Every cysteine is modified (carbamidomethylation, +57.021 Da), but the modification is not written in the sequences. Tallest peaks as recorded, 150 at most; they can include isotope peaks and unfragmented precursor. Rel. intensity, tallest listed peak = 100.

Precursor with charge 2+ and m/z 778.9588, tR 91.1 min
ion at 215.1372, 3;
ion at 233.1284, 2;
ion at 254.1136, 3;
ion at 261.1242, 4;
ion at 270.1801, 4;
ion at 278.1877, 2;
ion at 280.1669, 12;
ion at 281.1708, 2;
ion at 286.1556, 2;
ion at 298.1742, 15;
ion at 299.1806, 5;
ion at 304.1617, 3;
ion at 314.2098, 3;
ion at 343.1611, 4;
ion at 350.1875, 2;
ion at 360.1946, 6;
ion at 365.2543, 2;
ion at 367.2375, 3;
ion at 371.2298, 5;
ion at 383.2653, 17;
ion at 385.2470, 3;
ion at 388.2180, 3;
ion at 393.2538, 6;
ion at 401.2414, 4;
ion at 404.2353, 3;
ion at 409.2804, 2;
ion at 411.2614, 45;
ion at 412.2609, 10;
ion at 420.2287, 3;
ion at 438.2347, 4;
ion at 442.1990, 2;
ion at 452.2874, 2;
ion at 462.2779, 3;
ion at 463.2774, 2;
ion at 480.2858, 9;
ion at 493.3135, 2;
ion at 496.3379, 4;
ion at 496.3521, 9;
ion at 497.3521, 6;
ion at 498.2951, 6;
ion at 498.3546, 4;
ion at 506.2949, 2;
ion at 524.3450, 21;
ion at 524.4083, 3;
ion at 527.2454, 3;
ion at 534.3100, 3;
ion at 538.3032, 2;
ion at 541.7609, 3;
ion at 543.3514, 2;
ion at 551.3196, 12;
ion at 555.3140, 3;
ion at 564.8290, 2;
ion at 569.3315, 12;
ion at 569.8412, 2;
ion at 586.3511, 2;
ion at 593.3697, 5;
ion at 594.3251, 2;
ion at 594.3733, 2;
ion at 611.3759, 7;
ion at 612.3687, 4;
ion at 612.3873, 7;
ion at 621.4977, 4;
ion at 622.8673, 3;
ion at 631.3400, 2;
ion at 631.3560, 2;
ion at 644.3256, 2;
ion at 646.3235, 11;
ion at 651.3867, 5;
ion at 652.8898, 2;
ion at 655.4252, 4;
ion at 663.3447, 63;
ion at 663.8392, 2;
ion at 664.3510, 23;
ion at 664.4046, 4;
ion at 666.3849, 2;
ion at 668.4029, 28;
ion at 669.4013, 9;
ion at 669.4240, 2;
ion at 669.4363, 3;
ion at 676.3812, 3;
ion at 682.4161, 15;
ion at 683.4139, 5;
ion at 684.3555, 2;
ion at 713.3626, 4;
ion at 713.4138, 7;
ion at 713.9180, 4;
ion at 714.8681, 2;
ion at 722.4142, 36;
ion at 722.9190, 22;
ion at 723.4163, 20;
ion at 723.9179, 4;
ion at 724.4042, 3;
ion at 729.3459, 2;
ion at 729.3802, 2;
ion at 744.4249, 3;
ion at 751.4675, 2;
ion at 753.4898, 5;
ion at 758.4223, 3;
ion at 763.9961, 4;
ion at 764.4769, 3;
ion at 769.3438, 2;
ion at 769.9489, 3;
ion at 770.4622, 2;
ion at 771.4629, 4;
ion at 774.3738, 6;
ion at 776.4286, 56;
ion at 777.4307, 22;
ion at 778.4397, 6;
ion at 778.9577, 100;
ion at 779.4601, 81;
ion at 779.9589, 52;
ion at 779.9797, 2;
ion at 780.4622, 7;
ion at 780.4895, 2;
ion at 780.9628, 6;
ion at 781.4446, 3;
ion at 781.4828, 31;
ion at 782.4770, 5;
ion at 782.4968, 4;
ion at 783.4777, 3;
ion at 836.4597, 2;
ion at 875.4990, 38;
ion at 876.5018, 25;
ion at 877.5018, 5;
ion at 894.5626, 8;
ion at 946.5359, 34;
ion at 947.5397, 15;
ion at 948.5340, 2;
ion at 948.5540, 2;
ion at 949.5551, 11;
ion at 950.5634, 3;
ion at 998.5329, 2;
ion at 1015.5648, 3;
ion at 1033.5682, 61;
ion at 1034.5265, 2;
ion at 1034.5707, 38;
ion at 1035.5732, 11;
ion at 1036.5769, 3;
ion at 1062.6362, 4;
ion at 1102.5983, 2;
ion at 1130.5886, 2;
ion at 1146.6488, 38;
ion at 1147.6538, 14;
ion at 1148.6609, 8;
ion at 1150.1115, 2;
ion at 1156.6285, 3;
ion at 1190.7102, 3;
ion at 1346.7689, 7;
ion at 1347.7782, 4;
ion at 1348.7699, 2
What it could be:
#1 IPSILSAVIPYVER [99%]
Molecular formula: C73H121N17O20 | Error: +3.6 ppm | Bonds covered: 10 of 13 | Observed mass: 1555.903 Da | Residues the ladder does not order: P10-V12, E13-R14
Peak annotations: y2 = 304.1617, y5 = 663.3447, y6 = 776.4286, y7 = 875.4990, y8 = 946.5359, y9 = 1033.5682, y10 = 1146.6488, y12 = 1346.7689, y13(2+) = 722.4142, b3 = 298.1742, b4 = 411.2614, b5 = 524.3450, b6 = 611.3759, b7 = 682.4161, b8 = 781.4828, b9 = 894.5626, y5-NH3 = 646.3235, y6-H2O = 758.4223, y9-H2O = 1015.5648, y10-H2O(2+) = 564.8290, y13-H2O(2+) = 713.4138, b3-H2O = 280.1669, b4-H2O = 393.2538, b6-H2O = 593.3697, b7-H2O = 664.4046, a3 = 270.1801, a4 = 383.2653, a5 = 496.3521, a8 = 753.4898, precursor-H2O(2+) = 769.9489, precursor(2+) = 778.9577, int PY-CO = 233.1284, int PY = 261.1242, int SIL = 314.2098, int PYV = 360.1946, int LSAV = 371.2298, int ILSA = 385.2470, int SILS = 401.2414, int PSILS = 498.2951, int PSILSA = 569.3315, b3-H2O iso1 = 281.1708, b3 iso1 = 299.1806, b4 iso1 = 412.2609, b6-H2O iso1 = 594.3733, y5 iso1 = 664.3510, b7 iso1 = 683.4139, y13-H2O(2+) iso1 = 713.9180, y13(2+) iso1 = 722.9190, y13(2+) iso2 = 723.4163, y13(2+) iso3 = 723.9179, y6 iso1 = 777.4307, y6 iso2 = 778.4397, precursor(2+) iso1 = 779.4601, precursor(2+) iso2 = 779.9589, precursor(2+) iso3 = 780.4622, y7 iso1 = 876.5018, y7 iso2 = 877.5018, y8 iso1 = 947.5397, y9 iso1 = 1034.5707, y9 iso2 = 1035.5732, y9 iso3 = 1036.5769, y10 iso1 = 1147.6538, y10 iso2 = 1148.6609, y12 iso1 = 1347.7782, y12 iso2 = 1348.7699

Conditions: Source organism: Adineta vaga. Cleaved with trypsin. Spectra from timsTOF Pro.